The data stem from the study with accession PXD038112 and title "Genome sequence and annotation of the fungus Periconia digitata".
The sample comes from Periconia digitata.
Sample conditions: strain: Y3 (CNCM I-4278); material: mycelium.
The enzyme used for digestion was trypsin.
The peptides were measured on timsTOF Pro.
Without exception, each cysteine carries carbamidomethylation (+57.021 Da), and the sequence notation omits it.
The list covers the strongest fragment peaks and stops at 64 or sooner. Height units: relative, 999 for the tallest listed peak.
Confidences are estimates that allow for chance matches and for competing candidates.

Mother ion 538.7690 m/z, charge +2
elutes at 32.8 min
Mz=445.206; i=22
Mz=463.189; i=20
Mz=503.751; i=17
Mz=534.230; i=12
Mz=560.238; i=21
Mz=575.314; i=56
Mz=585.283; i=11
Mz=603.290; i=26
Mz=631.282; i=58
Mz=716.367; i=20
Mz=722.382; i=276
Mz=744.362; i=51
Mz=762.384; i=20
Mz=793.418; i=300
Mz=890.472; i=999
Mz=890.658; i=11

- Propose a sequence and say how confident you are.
  ADPAFEWLK
Probability: 0.99
Lower-ranked matches: nothing close

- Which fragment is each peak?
  890.472 [y7], 793.418 [y6], 722.382 [y5], 631.282 [int PAFEW], 575.314 [y4], 744.362 [int PAFEWL], 445.206 [int PAFE], 534.230 [int AFEW]

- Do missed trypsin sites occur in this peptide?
  There are none.

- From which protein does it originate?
  Glutathione peroxidase (PDIGIT_LOCUS5398, A0A9W4XPA6), residues 237 to 245.

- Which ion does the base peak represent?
  The peak at m/z 890.472 belongs to y7, i.e. the last 7 residues (PAFEWLK), charge 1+.

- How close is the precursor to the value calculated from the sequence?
  The expected m/z is 538.7742, making the error -9.7 ppm.